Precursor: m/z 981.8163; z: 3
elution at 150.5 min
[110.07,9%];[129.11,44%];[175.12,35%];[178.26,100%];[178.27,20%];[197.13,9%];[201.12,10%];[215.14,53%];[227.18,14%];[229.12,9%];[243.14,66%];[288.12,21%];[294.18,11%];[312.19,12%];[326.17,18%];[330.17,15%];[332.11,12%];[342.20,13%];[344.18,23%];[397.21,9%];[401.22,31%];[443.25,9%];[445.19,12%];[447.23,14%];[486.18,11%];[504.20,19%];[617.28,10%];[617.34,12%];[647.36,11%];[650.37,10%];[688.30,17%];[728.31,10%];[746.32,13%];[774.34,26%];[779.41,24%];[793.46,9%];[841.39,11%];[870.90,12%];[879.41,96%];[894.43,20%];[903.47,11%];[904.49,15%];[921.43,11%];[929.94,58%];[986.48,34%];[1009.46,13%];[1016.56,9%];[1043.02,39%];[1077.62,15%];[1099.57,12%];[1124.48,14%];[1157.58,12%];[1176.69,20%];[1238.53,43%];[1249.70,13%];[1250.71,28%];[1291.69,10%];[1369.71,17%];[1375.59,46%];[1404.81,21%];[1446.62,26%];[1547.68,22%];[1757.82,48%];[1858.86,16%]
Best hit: LETADTDILITPITAHNDDDEIQAYR (high)
Modified residues: none
Chemical formula: C126H199N33O48
Calculated monoisotopic mass: 2942.4145 Da
Share of listed intensity explained: 68%
Backbone bonds with an ion: 17 of 25
Neutral mass: 2942.427 Da
Order taken from the database: L1-E2, A4-D7, P12-I13, I22-Y25
Peak assignments:
  879.41 y_15^2
  243.14 b_2
  929.94 y_16^2
  215.14 a_2
  1757.82 y_15
  1375.59 y_11
  1238.53 y_10
  1043.02 y_18^2
  175.12 y_1
  986.48 y_17^2
  1446.62 y_12
  774.34 y_13^2
  779.41 y_6
  344.18 b_3
  1547.68 y_13
  288.12 TAD internal
  894.43 y_7
  326.17 b_3-18
  688.30 y_11^2
  1858.86 y_16
  330.17 TDI internal
  227.18 IL internal
  1124.48 y_9
  1009.46 y_8
  746.32 b_7
  342.20 DIL internal
  445.19 DTDI internal
  870.90 y_15-17^2
  1099.57 y_19^2
  332.11 DTD internal
  312.19 ITP internal
  841.39 b_8-18
  921.43 y_16-17^2
  294.18 ITP-18 internal
  650.37 y_5
  728.31 b_7-18
  201.12 DI-28 internal
  397.21 b_4-18
  229.12 DI internal
  443.25 TDIL internal
  110.07 Imm-H

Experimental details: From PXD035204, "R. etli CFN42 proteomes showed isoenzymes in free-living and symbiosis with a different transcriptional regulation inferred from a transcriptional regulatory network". Biological source: Rhizobium etli CFN 42. Sample conditions: strain: CFN42; material: bacteroids from root nodules; setting: symbiosis with Phaseolus vulgaris; time: 18 days post-inoculation. Proteins were cut into peptides with trypsin. MS instrument: LTQ | fragmentation: HCD.